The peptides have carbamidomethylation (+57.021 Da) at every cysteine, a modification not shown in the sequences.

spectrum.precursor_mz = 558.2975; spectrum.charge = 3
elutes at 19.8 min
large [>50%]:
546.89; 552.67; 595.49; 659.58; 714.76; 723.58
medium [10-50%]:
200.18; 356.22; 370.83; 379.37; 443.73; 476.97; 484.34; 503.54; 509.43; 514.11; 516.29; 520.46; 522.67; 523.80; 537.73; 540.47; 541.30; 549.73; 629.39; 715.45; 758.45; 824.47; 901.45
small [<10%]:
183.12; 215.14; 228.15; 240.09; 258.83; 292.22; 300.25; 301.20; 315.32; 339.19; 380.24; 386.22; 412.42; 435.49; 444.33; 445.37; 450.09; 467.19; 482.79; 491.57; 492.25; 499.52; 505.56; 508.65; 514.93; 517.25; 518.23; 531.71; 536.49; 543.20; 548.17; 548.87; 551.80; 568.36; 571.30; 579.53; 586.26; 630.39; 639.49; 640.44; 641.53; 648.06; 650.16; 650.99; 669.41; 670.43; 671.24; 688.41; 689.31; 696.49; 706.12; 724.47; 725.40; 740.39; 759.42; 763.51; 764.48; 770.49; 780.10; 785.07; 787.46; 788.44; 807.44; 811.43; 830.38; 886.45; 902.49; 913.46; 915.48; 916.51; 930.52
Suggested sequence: NLQKSSEKELHRGF - near certain
Modifications: none
Molecular formula: C72H117N23O23
Precursor error: +0.8 ppm
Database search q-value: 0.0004
Source protein: Plasma serine protease inhibitor (SERPINA5, P05154)
Protein positions: 98-111
Stretches of unproven order: S6-E7, R12-G13
Fragment assignments: a2 = 200.18, b2 = 228.15, b3 = 356.22, y3 = 379.37, y3 iso1 = 380.24, y7²⁺ = 443.73, b4 = 484.34, b13³⁺ = 503.54, y4 = 516.29, y4 iso1 = 517.25, y13³⁺ = 520.46, b9²⁺ = 522.67, parent-H2O³⁺ = 552.67, b5 = 571.30, y10²⁺ = 595.49, y5 = 629.39, y5 iso1 = 630.39, y11²⁺ = 659.58, y12²⁺ = 723.58, y6-H2O = 740.39, y6 = 758.45, y6 iso1 = 759.42, b7 = 787.46, b7 iso1 = 788.44, y7 = 886.45, b8 = 915.48, b8 iso1 = 916.51

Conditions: Sample organism: Homo sapiens. Recorded for this sample: method: Orbitrap Fusion Lumos, chymotrypsin digest, CID. The proteins had been digested by chymotrypsin. Fragmentation mode: CID. MS2 resolution: low (0.5 m/z tolerance).